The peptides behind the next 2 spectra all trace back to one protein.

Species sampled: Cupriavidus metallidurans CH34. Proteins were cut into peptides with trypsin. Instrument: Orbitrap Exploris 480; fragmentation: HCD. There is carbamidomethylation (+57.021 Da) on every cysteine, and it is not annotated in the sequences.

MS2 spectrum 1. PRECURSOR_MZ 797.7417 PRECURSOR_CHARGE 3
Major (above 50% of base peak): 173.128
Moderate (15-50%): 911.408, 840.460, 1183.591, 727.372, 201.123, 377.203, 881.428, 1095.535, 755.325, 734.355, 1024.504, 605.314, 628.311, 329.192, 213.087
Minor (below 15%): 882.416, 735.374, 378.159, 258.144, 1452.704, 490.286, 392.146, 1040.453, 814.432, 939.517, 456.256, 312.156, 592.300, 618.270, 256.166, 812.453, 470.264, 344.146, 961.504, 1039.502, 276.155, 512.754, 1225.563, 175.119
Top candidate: RIADGDVIVEDIALGVHCEPGR
Confidence in the match: 0.99
Could also be: nothing close
Labelled peaks: 911.408 [y8], 840.460 [b8], 1183.591 [b11], 727.372 [b7], 1095.535 [y10], 755.325 [y6], 1024.504 [y9], 628.311 [b6], 329.192 [y3], 1452.704 [y13], 939.517 [b9], 456.256 [b4], 592.300 [b11++], 618.270 [y5], 470.264 [b9++], 344.146 [internal VED], 512.754 [y9++], 175.119 [y1]

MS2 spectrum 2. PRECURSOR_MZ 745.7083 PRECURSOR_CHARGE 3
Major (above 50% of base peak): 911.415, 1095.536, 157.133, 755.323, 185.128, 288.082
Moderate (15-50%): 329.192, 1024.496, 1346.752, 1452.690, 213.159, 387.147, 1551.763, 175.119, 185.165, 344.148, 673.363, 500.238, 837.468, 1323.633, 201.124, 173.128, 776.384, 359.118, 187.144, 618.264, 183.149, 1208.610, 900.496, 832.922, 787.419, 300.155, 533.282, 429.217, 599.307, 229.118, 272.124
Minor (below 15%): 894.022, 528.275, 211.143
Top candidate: IADGDVIVEDIALGVHCEPGR
Confidence in the match: 0.99
Could also be: nothing close
Labelled peaks: 911.415 [y8], 1095.536 [y10], 157.133 [a2], 755.323 [y6], 185.128 [b2], 288.082 [internal DGD], 329.192 [y3], 1024.496 [y9], 1452.690 [y13], 213.159 [internal VI], 1551.763 [y14], 175.119 [y1], 185.165 [internal VI-CO], 344.148 [internal VED], 1323.633 [y12], 201.124 [internal VE-CO], 776.384 [y14++], 359.118 [internal ADGD], 618.264 [y5], 1208.610 [y11], 832.922 [y15++], 300.155 [b3], 229.118 [internal VE], 272.124 [internal GDV]

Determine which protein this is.
4-hydroxythreonine-4-phosphate dehydrogenase (pdxA, Q1LRA2).

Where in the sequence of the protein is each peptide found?
RIADGDVIVEDIALGVHCEPGR (72-93), IADGDVIVEDIALGVHCEPGR (73-93).

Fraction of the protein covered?
They account for 22 of the protein's 358 residues (6%).